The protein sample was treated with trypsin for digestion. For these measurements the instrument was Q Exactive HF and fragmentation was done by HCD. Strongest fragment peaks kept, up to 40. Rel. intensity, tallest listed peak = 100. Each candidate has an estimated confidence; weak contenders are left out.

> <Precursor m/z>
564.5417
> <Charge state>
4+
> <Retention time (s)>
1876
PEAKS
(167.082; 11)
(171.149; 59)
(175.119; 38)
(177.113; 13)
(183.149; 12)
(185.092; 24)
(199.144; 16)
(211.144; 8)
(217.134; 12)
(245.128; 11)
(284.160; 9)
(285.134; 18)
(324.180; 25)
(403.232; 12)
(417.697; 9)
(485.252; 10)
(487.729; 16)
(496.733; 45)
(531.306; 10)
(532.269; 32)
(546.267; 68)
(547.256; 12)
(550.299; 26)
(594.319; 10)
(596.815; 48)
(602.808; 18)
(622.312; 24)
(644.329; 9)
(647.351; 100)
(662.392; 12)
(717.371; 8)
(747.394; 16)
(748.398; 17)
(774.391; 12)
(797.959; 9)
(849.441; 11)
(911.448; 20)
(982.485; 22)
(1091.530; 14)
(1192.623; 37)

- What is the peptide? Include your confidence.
  HFSIHPDTGVITTTTPFLDR 99%

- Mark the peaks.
  y5	647.351
b10^2	546.267
b9^2	496.733
y1	175.119
y4	550.299
y5^2	324.180
b5	622.312
b2	285.134
b11^2	602.808
y6	748.398
b9-18^2	487.729
b10	1091.530
y3	403.232
int PF-28	217.134
int PF	245.128
y7	849.441
a5	594.319
b4	485.252
b12-18^2	644.329
b7^2	417.697

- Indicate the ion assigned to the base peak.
  Ion y5 is the peak at m/z 647.351: the last 5 residues (PFLDR), charge 1+.

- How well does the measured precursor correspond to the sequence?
  Theoretical m/z = 564.5418, thus error = -0.2 ppm.

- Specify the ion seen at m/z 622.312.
  m/z 622.312 = b5; the first 5 residues (HFSIH), charge 1+.